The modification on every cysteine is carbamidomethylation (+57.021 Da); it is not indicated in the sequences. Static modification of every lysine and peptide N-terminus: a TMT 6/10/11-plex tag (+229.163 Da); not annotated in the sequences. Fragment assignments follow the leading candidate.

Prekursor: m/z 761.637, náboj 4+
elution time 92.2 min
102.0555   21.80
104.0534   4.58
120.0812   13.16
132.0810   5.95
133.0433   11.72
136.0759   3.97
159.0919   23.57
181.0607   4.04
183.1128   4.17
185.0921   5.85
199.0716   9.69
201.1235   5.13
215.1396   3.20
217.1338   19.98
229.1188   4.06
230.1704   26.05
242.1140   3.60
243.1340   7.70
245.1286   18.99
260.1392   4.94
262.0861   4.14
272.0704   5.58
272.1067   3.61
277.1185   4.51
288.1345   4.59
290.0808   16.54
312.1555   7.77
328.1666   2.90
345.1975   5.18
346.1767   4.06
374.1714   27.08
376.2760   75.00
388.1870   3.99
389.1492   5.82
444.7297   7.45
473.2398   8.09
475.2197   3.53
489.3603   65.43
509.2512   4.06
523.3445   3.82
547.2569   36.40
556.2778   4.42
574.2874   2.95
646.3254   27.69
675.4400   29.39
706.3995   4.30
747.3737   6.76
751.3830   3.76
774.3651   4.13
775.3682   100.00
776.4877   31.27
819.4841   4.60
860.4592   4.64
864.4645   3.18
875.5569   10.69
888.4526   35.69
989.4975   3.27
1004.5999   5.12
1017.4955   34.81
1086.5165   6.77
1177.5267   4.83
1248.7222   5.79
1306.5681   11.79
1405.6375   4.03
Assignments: [(376.2760, "y1"), (489.3603, "y2"), (675.4400, "y3"), (776.4877, "y4"), (875.5569, "y5"), (1004.5999, "y6"), (1248.7222, "y8"), (345.1975, "b1"), (547.2569, "b3"), (646.3254, "b4"), (775.3682, "b5"), (888.4526, "b6"), (1017.4955, "b7"), (1177.5267, "b8"), (1306.5681, "b9"), (1405.6375, "b10"), (747.3737, "a5"), (860.4592, "a6"), (989.4975, "a7"), (183.1128, "int VT-H2O"), (201.1235, "int VT"), (215.1396, "int EL-CO"), (217.1338, "int PF-CO"), (229.1188, "int VE"), (243.1340, "int EL"), (245.1286, "int PF"), (260.1392, "int TW-CO"), (262.0861, "int EC-CO"), (272.0704, "int EC-H2O"), (277.1185, "int FE"), (288.1345, "int TW"), (290.0808, "int EC"), (328.1666, "int TPF-H2O"), (346.1767, "int TPF"), (374.1714, "int PFE"), (389.1492, "int CEV"), (473.2398, "int PFEV"), (475.2197, "int TPFE"), (574.2874, "int PFEVT"), (102.0555, "imm(E)"), (104.0534, "imm(M)"), (120.0812, "imm(F)"), (133.0433, "imm(C(cam))"), (159.0919, "imm(W)"), (230.1704, "cleaved tag")]
Top hit: DSDVELECEVMGTTPFEVTWLK (very high)
PTMs: only the fixed ones; Formula: C129[13C]8H213N27[15N]2O44S2; Calculated mass: 3042.4972 Da; Explained intensity: 89%; Backbone bonds with an ion: 16 of 21; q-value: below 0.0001; Protein: Titin (Ttn, A2ASS6); Location: 5857-5878; Organism: Mus musculus; Observed mass: 3042.519 Da; Residues whose order the peaks leave open: S2-D3, M11-T14, P15-F16

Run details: Sample from Mus musculus. Digestion was done with trypsin. Instrument for these spectra: Q Exactive HF.